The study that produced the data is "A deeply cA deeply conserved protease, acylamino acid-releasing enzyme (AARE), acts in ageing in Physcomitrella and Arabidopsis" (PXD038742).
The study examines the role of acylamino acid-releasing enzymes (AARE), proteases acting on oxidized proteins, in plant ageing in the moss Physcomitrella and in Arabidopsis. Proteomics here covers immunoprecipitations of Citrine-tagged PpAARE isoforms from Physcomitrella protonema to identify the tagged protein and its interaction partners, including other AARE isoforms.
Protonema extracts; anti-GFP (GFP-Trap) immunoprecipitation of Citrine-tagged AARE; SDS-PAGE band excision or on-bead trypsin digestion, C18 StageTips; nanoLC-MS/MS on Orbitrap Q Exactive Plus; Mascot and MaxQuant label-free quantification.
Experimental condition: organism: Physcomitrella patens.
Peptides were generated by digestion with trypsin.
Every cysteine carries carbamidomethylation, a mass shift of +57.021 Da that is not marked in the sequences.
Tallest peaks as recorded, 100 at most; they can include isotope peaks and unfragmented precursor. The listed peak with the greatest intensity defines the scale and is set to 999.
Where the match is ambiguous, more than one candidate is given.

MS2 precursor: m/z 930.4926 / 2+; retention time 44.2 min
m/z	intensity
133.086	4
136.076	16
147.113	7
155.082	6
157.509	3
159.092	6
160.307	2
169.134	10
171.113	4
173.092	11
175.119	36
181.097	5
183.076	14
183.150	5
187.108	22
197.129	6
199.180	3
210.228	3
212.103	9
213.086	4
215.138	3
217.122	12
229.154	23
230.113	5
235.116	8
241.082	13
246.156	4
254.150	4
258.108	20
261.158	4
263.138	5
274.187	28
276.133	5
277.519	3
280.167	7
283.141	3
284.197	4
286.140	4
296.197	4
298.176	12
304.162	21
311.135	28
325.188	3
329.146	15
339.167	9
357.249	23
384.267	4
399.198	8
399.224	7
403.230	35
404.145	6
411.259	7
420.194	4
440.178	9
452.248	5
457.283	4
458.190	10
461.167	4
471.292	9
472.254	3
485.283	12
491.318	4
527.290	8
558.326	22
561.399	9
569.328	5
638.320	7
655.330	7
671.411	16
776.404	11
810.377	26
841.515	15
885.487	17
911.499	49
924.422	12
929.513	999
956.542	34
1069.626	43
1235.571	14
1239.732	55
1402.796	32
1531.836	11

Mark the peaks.
147.113,y1 +K
357.249,y3 +PL
471.292,y4 +N
558.326,y5 +S
671.411,y6 +I
841.515,y8 +AV
956.542,y9 +D
1069.626,y10 +I
1239.732,y12 +GL
1402.796,y13 +Y
1531.836,y14 +E
329.146,b3 +EAQ
458.190,b4 +E
183.076,b2-H2O
311.135,b3-H2O
440.178,b4-H2O
173.092,a2
284.197,int GLI
286.140,int DAV
325.188,int NPL
399.224,int GLID
136.076,immonium Y

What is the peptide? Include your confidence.
EAQEYGLIDAVISNPLK (firm, 99%)

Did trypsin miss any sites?
Zero missed sites.

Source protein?
ATP-dependent Clp protease proteolytic subunit (LOC112276961, A0A2K1IGD6, Physcomitrium patens), residues 353 to 369; number of other genes with the same peptide: 1.